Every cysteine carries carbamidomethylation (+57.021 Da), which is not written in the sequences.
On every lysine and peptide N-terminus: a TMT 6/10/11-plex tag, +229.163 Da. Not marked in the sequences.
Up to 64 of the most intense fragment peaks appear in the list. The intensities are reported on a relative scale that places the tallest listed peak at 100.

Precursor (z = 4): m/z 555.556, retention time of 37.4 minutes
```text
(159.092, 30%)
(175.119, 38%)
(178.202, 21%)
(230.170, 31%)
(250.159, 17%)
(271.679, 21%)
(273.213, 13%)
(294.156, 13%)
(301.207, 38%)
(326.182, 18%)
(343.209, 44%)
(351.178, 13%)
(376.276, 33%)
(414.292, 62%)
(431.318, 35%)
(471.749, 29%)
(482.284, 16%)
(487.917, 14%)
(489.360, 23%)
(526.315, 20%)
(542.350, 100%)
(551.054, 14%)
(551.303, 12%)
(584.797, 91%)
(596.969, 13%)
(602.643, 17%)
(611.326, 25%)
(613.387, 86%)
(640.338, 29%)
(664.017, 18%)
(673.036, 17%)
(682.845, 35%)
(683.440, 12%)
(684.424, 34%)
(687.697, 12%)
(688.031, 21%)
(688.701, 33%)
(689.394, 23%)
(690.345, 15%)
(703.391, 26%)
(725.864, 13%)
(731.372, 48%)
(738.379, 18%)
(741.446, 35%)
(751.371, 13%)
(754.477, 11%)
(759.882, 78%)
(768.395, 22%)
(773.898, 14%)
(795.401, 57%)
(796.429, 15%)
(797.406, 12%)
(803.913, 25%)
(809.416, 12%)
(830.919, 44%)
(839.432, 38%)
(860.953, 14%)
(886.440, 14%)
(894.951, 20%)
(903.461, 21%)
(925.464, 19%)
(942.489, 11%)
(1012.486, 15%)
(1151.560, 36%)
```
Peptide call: ALQAAGPGRPEGAWERPAR 0.99
Elemental formula: C94[13C]4H156N31[15N]O27 | Monoisotopic mass: 2218.1922 Da | Share of listed intensity explained: 75% | Bond coverage: 13 of 18 | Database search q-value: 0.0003 | From protein: Uncharacterized protein C2orf72 homolog (Q9CYS6) | Location: 194-212 | Species: Mus musculus | Measured neutral mass: 2218.195 Da | Order not shown by the fragments: P7-R9, P10-E11, G12-A13, P17-A18
Annotated peaks:
```text
(159.092, 30%) immonium W
(175.119, 38%) y1
(178.202, 21%) ?
(230.170, 31%) whole tag
(250.159, 17%) y4^2+
(271.679, 21%) ?
(273.213, 13%) a1
(294.156, 13%) ?
(301.207, 38%) b1
(326.182, 18%) y3-NH3
(343.209, 44%) y3
(351.178, 13%) ?
(376.276, 33%) ?
(414.292, 62%) b2
(431.318, 35%) ?
(471.749, 29%) y8^2+
(482.284, 16%) y4-NH3
(487.917, 14%) ?
(489.360, 23%) ?
(526.315, 20%) b9^2+
(542.350, 100%) b3
(551.054, 14%) prec-H2O^4+
(551.303, 12%) prec-NH3^4+
(584.797, 91%) y10^2+
(596.969, 13%) ?
(602.643, 17%) y17^3+
(611.326, 25%) y5-NH3
(613.387, 86%) b4
(640.338, 29%) y18^3+
(664.017, 18%) ?
(673.036, 17%) ?
(682.845, 35%) y12-NH3^2+
(683.440, 12%) ?
(684.424, 34%) b5
(687.697, 12%) ?
(688.031, 21%) ?
(688.701, 33%) ?
(689.394, 23%) ?
(690.345, 15%) ?
(703.391, 26%) b13^2+
(725.864, 13%) ?
(731.372, 48%) y13-NH3^2+
(738.379, 18%) ?
(741.446, 35%) b6
(751.371, 13%) ?
(754.477, 11%) ?
(759.882, 78%) y14-NH3^2+
(768.395, 22%) y14^2+
(773.898, 14%) ?
(795.401, 57%) y15-NH3^2+
(796.429, 15%) b14^2+
(797.406, 12%) y6-NH3
(803.913, 25%) y15^2+
(809.416, 12%) ?
(830.919, 44%) y16-NH3^2+
(839.432, 38%) y16^2+
(860.953, 14%) b15^2+
(886.440, 14%) ?
(894.951, 20%) y17-NH3^2+
(903.461, 21%) y17^2+
(925.464, 19%) y8-NH3
(942.489, 11%) y8
(1012.486, 15%) ?
(1151.560, 36%) y10-NH3
```

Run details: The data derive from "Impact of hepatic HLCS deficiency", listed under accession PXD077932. Organism(s): Mus musculus. The sample: run type: fraction series; material: liver; genotype: Hlcs floxed; time: 24 h fasted; tmt mix: eGFP-injected control and iCre-injected Hlcs liver knockout; fraction: 14. Cleaved with trypsin. For these measurements the instrument was Orbitrap Fusion Lumos and fragmentation was done by HCD.